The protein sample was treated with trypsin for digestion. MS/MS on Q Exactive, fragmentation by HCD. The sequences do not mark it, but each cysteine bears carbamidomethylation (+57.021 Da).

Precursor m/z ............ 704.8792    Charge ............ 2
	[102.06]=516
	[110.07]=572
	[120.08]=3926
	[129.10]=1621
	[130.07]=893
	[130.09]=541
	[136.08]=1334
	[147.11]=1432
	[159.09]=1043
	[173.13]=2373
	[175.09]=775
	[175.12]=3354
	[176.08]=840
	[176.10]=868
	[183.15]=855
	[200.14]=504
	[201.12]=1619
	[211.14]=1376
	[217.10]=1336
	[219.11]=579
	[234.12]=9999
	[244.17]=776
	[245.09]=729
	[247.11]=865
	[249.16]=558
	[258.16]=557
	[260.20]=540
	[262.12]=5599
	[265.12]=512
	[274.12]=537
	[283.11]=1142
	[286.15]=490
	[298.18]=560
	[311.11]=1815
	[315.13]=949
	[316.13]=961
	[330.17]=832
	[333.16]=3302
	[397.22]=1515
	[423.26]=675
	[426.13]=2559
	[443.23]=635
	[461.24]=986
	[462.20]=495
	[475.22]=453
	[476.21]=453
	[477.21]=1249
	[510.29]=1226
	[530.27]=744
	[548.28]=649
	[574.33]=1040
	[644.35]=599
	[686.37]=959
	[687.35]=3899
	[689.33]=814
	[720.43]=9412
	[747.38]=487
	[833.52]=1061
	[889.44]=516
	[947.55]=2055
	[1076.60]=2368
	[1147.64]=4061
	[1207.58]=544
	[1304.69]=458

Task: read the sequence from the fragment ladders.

Taking the precursor at m/z 704.8792 with its charge of 2+, we get a neutral mass of 1407.744 Da.

The y ladder begins at 19.018 (water plus a proton) and is read from the C-terminus:
y1 147.11: +128.09 = K
y2 260.20: +113.09 = L/I
y3 423.26: +163.06 = Y
y4 510.29: +87.03 = S
y6 720.43: +210.14 = maybe L/I + P; order not shown
y7 833.52: +113.09 = L/I
y8 947.55: +114.03 = N
y9 1076.60: +129.05 = E
y10 1147.64: +71.04 = A
From the last y ion up to MH+: 261.11 = maybe F + N; order not shown

Take a proton (1.007) as the start and read the b series from the N-terminus:
b2 262.12: +261.11 = maybe F + N; order not shown
b3 333.16: +71.04 = A
b4 462.20: +129.04 = E
b6 689.33: +227.13 = maybe A + R, or L/I + N, or Q + V; order not shown

These singly charged ions give only part of the sequence: <261.11>AENL<210.14>SYLK. L = Leu or Ile.

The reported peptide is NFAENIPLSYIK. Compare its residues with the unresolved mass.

Gap 261.11 -> NF (261.111)
Gap 210.14 -> PL (210.137)
Calculated mass 1407.740 Da; observed 1407.744 Da.

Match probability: 99%
Ions assigned: [(234.12, "a2+"), (720.43, "y6+"), (262.12, "b2+"), (1147.64, "y10+"), (120.08, "F immonium"), (333.16, "b3+"), (173.13, "int(LS-CO)"), (1076.60, "y9+"), (947.55, "y8+"), (129.10, "y1-H2O+"), (201.12, "int(LS)"), (147.11, "y1+"), (211.14, "int(IP)"), (136.08, "Y immonium"), (510.29, "y4+"), (833.52, "y7+"), (461.24, "int(PLSY)"), (316.13, "b3-NH3+"), (315.13, "int(AEN)"), (183.15, "int(IP-CO)"), (689.33, "b6+"), (245.09, "b2-NH3+"), (423.26, "y3+"), (219.11, "int(FA)"), (298.18, "int(PLS)"), (130.09, "y1-NH3+"), (260.20, "y2+"), (102.06, "E immonium"), (462.20, "b4+")]